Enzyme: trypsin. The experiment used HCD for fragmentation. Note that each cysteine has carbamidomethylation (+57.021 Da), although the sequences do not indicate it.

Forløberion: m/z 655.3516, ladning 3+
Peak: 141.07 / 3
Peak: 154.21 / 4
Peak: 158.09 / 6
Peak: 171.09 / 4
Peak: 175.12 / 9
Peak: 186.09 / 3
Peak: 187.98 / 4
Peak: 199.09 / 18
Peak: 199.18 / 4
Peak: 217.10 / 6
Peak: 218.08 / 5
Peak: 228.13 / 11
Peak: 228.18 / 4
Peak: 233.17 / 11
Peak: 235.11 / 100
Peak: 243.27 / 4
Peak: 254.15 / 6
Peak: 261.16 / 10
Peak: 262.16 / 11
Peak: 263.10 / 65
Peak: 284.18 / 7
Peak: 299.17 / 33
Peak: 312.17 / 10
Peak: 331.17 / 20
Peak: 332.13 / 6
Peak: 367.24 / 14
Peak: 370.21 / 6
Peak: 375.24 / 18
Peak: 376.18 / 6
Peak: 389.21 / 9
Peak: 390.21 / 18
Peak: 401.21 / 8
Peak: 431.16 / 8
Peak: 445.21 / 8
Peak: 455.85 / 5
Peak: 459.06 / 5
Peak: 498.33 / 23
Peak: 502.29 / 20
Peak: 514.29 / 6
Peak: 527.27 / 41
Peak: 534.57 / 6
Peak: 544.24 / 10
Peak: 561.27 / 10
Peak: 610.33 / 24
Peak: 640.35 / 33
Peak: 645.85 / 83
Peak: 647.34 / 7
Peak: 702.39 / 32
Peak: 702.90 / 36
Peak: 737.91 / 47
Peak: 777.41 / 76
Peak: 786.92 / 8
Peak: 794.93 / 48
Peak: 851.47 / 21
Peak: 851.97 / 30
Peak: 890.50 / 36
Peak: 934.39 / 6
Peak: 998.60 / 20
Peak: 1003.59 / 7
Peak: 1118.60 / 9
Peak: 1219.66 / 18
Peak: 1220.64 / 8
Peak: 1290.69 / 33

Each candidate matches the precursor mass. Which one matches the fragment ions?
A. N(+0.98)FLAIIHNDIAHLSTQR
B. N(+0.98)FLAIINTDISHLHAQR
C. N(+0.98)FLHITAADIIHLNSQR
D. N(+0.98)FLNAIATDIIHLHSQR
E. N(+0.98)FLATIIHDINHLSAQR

(D)
Matches among the b and y ions: 5 for A, 5 for B, 6 for C, 21 for D and 6 for E.

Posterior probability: 99%
Peak assignments: 175.12 is y1; 390.21 is y3; 527.27 is y4; 640.35 is y5; 777.41 is y6; 389.21 is y6 2+; 890.50 is y7; 1003.59 is y8; 502.29 is y8 2+; 1118.60 is y9; 1219.66 is y10; 610.33 is y10 2+; 1290.69 is y11; 645.85 is y11 2+; 702.39 is y12 2+; 737.91 is y13 2+; 794.93 is y14 2+; 851.47 is y15 2+; 263.10 is b2; 376.18 is b3; 561.27 is b5; 158.09 is y1-NH3; 312.17 is y5-NH3 2+; 544.24 is b5-NH3; 235.11 is a2; 186.09 is NA internal; 228.13 is LN internal; 233.17 is FL-CO internal; 261.16 is FL internal; 299.17 is LNA internal; 370.21 is NAIA internal; 401.21 is IATD internal; 702.90 is y12 2+ isotope; 851.97 is y15 2+ isotope